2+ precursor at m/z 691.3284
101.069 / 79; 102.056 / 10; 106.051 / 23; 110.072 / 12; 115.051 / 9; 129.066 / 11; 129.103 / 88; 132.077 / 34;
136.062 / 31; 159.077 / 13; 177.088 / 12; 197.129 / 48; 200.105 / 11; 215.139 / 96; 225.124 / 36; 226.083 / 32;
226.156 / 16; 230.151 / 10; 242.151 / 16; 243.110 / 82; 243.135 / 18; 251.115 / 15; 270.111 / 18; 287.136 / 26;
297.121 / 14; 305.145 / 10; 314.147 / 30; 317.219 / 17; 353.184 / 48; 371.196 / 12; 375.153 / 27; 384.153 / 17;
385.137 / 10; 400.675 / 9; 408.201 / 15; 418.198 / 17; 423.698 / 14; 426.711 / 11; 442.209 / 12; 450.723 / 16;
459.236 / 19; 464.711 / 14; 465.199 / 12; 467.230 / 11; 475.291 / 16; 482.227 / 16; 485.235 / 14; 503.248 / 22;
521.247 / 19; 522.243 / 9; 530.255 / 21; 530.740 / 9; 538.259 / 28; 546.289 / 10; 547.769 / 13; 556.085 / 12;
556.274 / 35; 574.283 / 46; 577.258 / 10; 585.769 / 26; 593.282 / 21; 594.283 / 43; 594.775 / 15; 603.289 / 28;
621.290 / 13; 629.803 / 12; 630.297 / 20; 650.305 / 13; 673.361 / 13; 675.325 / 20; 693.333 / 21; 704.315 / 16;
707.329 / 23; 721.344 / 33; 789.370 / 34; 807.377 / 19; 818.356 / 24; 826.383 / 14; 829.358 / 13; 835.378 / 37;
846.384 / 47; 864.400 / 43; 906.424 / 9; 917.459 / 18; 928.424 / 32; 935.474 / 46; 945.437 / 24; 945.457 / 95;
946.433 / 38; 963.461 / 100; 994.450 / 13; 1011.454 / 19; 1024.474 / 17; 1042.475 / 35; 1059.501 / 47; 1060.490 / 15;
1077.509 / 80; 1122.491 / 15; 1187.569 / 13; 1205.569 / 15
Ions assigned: [(102.06, "a1"), (106.05, "y1"), (110.07, "imm(H)"), (159.08, "y2-H2O"), (177.09, "y2"), (200.11, "int QA"), (215.14, "a2"), (225.12, "b2-H2O"), (242.15, "int LQ"), (243.11, "int QN"), (243.14, "b2"), (287.14, "y3-H2O"), (305.15, "y3"), (314.15, "int QNA"), (353.18, "b3-H2O"), (371.20, "b3"), (408.20, "int HNGV"), (423.70, "b8-H2O^2+"), (467.23, "b4-H2O"), (485.24, "b4"), (530.26, "b10-H2O^2+"), (530.74, "b10-NH3^2+"), (538.26, "b5-H2O"), (556.27, "b5"), (594.28, "b11-H2O^2+"), (594.78, "b11-NH3^2+"), (603.29, "b11^2+"), (629.80, "b12-H2O^2+"), (630.30, "b12-NH3^2+"), (675.33, "b6-H2O"), (693.33, "b6"), (789.37, "b7-H2O"), (807.38, "b7"), (826.38, "y8"), (846.38, "b8-H2O"), (864.40, "b8"), (935.47, "a9"), (945.46, "b9-H2O"), (946.43, "b9-NH3"), (963.46, "b9"), (994.45, "y10-NH3"), (1011.45, "y10"), (1059.50, "b10-H2O"), (1060.49, "b10-NH3"), (1077.51, "b10"), (1122.49, "y11-NH3"), (1187.57, "b11-H2O"), (1205.57, "b11")]
Top candidate: ELQNAHNGVNQAS, 99%
Modified residues: none | Elemental formula: C55H88N20O22 | Explained intensity: 56% | Bond coverage: 11 of 12 | Taxon: Homo sapiens | Measured neutral mass: 1380.642 Da | Residues whose order the peaks leave open: E1-L2

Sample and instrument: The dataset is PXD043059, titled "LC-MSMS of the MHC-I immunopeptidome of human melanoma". The sample was prepared from Homo sapiens. Recorded for this sample: extract: MHC class I immunoprecipitated peptides. These peptides were analyzed without prior protease digestion. Acquisition instrument: orbitrap.